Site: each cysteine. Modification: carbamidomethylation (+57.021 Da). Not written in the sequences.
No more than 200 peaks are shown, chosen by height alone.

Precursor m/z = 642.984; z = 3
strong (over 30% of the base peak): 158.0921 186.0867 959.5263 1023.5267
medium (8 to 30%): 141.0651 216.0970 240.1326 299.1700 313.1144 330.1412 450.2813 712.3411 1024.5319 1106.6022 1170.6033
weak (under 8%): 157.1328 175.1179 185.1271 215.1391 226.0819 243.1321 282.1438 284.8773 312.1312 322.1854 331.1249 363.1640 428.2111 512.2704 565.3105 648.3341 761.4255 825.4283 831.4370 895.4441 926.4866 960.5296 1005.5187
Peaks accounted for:
450.2813,y3
565.3105,y4
712.3411,y5
825.4283,y6
926.4866,y7
1023.5267,y8
512.2704,y8^2+
1170.6033,y9
186.0867,b2
299.1700,b3
428.2111,b4
761.4255,y6-CH4SO
959.5263,y8-CH4SO
1005.5187,y8-H2O
1106.6022,y9-CH4SO
282.1438,b3-NH3
158.0921,a2
157.1328,int AL-CO
185.1271,int AL
215.1391,int TI
216.0970,int SQ
243.1321,int LE
312.1312,int NSQ-H2O
313.1144,int ENS-H2O
330.1412,int NSQ
331.1249,int ENS
363.1640,int SQF
960.5296,y8-CH4SO iso1
1024.5319,y8 iso1
Sequence: NALENSQFPTIM[Oxidation]DFRK
Assignment confidence: confident, 99%
Modified residues: oxidation on M12 | Monoisotopic mass: 1925.9305 Da | Cleavages seen: 10 of 15 | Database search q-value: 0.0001 | Measured neutral mass: 1925.930 Da

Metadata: Digestion: trypsin. For these measurements the instrument was Q Exactive Plus.